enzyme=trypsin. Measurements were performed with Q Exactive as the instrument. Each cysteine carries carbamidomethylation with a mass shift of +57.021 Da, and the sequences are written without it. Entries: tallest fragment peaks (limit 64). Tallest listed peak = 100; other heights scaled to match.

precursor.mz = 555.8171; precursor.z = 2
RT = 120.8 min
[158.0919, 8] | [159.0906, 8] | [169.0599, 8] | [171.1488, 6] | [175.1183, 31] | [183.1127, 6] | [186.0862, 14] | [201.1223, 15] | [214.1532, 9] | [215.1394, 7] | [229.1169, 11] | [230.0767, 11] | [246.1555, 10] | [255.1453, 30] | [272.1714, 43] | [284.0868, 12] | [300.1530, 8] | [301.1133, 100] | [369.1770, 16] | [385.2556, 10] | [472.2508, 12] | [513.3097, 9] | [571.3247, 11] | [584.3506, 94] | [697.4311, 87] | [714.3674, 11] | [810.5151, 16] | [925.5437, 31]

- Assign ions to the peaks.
  175.1183 (y1), 272.1714 (y2), 385.2556 (y3), 513.3097 (y4), 584.3506 (y5), 697.4311 (y6), 810.5151 (y7), 925.5437 (y8), 186.0862 (b2), 301.1133 (b3), 255.1453 (y2-17), 169.0599 (b2-17), 284.0868 (b3-17), 158.0919 (a2), 201.1223 (internal-DL-28), 229.1169 (internal-DL), 230.0767 (internal-ND)

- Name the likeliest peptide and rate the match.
  #1 ANDLLAQIPR 0.99

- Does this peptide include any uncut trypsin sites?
  It has none.

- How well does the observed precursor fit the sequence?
  Theory gives m/z 555.8169; the error is then +0.3 ppm.

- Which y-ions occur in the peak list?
  y1, y2, y3, y4, y5, y6, y7 and y8.

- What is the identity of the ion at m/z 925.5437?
  The signal at m/z 925.5437 corresponds to y8, namely the last 8 residues (DLLAQIPR), charge 1+.